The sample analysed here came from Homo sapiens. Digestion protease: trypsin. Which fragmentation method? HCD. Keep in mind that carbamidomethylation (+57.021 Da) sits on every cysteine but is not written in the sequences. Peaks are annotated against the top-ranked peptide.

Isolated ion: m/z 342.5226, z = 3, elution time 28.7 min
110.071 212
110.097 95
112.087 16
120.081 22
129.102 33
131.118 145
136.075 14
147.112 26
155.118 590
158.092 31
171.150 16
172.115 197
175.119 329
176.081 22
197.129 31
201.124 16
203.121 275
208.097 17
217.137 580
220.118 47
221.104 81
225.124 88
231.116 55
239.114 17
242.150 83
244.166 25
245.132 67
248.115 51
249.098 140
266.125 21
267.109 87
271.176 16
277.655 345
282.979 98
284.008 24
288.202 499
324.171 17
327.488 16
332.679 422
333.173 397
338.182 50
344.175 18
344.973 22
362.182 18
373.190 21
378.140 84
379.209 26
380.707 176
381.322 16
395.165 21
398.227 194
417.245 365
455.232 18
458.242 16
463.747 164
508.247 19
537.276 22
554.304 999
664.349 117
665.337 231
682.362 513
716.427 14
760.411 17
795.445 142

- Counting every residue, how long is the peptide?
  It contains 8 residues.

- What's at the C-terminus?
  The residue is arginine (R).

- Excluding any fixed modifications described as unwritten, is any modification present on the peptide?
  No modifications to list.

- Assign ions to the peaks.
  {"y1 +R": 175.119, "y2 +L": 288.202, "y3 +E": 417.245, "y4 +H": 554.304, "y4++": 277.655, "y5 +Q": 682.362, "y6 +L": 795.445, "y6++": 398.227, "y7++ +M": 463.747, "b2 +VM": 231.116, "y1-NH3": 158.092, "y2-NH3": 271.176, "y4-NH3": 537.276, "y5-H2O": 664.349, "y5-NH3": 665.337, "y5-H2O++": 332.679, "y5-NH3++": 333.173, "b4-NH3": 455.232, "a2": 203.121, "internal ML-CO": 217.137, "internal HE-CO": 239.114, "internal LQ": 242.150, "internal ML": 245.132, "internal HE-H2O": 249.098, "internal QH": 266.125, "internal HE": 267.109, "internal MLQ": 373.190, "internal LQH": 379.209, "internal QHE": 395.165, "internal LQHE": 508.247, "imm. H": 110.071, "imm. R-NH3": 112.087}

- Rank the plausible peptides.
  VMLQHELR
How sure: secure
Could also be: n/a